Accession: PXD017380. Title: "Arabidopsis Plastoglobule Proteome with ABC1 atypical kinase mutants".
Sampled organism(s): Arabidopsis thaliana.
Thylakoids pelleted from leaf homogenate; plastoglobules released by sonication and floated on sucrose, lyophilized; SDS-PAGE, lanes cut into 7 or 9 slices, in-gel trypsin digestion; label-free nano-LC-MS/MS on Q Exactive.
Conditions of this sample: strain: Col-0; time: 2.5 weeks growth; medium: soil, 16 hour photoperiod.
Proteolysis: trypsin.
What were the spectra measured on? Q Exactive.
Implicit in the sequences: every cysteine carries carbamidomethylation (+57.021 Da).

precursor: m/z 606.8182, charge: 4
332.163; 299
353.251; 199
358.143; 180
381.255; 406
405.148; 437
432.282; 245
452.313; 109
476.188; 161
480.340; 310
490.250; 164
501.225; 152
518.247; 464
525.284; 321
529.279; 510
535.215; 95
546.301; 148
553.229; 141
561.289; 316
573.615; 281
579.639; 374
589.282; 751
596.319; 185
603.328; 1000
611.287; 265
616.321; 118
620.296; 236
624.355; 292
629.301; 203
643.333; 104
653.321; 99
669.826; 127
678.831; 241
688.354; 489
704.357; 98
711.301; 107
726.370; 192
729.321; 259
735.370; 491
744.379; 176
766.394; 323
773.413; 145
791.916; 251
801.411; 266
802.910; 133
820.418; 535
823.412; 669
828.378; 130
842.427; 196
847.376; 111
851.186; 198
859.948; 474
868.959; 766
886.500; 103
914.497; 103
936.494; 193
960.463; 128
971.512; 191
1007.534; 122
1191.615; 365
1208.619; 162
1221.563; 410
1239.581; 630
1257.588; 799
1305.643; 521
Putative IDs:
#1 WAM[Oxidation]LAVPGILVPEALGYGNWVK with an aluminium ion in place of three protons (+23.958 Da); the site is not settled | 70%
#2 W[Oxidation]AMLAVPGILVPEALGYGNWVK plus an aluminium ion in place of three protons (+23.958 Da), site not determined | 20%
Protein match: Chlorophyll a-b binding protein 6, chloroplastic (LHCA1, Q01667)
Position in protein: 93-114
Taxon: Arabidopsis thaliana
Observed mass: 2423.244 Da
Peak labels (first sequence):
- 546.301: y4
- 603.328: y5
- 766.394: y6
- 823.412: y7
- 936.494: y8
- 1007.534: y9
- 1257.588: y11
- 629.301: y11^2
- 678.831: y12^2
- 735.370: y13^2
- 791.916: y14^2
- 820.418: y15^2
- 868.959: y16^2
- 518.247: b4
- 589.282: b5
- 688.354: b6
- 842.427: b8
- 529.279: y4-NH3
- 1239.581: y11-H2O
- 620.296: y11-H2O^2
- 669.826: y12-H2O^2
- 726.370: y13-H2O^2
- 859.948: y16-H2O^2
- 525.284: b5-CH4SO
- 624.355: b6-CH4SO
- 490.250: a4
- 561.289: a5
- 332.163: int AM[Oxidation]L